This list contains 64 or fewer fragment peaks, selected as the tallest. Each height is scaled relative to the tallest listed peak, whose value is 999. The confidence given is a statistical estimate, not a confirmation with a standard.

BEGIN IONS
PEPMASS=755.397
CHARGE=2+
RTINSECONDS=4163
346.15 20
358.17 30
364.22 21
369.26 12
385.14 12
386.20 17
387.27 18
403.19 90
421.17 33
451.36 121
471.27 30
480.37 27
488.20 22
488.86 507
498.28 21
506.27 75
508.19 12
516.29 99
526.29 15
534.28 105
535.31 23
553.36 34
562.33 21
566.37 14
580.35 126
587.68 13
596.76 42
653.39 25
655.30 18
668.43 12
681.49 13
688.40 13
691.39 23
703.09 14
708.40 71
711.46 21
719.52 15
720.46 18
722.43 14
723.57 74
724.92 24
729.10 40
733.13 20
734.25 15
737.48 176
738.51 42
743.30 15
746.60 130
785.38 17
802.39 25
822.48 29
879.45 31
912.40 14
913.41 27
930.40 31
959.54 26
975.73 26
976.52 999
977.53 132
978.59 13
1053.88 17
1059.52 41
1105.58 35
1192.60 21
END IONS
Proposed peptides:
#1 FGISEPGNQEK[TMTpro] | firm
Measured neutral mass: 1508.779 Da
Peak identities: 451.36 is y(1), 488.86 is y(6)++, 506.27 is a(5), 516.29 is b(5)-H2O, 534.28 is b(5), 535.31 is b(5) isotope, 553.36 is y(7)++, 562.33 is y(2)-H2O, 580.35 is y(2), 596.76 is y(8)++, 653.39 is y(9)++, 691.39 is y(3)-NH3, 708.40 is y(3), 746.60 is parent-H2O++, 802.39 is b(8), 822.48 is y(4), 879.45 is y(5), 913.41 is b(9)-NH3, 930.40 is b(9), 959.54 is y(6)-NH3, 976.52 is y(6), 977.53 is y(6) isotope, 1059.52 is b(10), 1105.58 is y(7), 1192.60 is y(8)

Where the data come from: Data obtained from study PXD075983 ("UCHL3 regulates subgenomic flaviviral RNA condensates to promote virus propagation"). The biological material was derived from Homo sapiens. Recorded for this sample: strain: HEK293; material: streptavidin pulldown of cell lysate; extract: biotinylated proteins (BASU proximity labelling, streptavidin enrichment); mixed conditions: ZIKV sfRNA-BoxB or control RNA motif, Zika virus or mock infection. Protein cleavage by trypsin. Instrument = Q Exactive HF; fragmentation = CID. Fragments were measured at unit resolution, so match them within 0.5 m/z.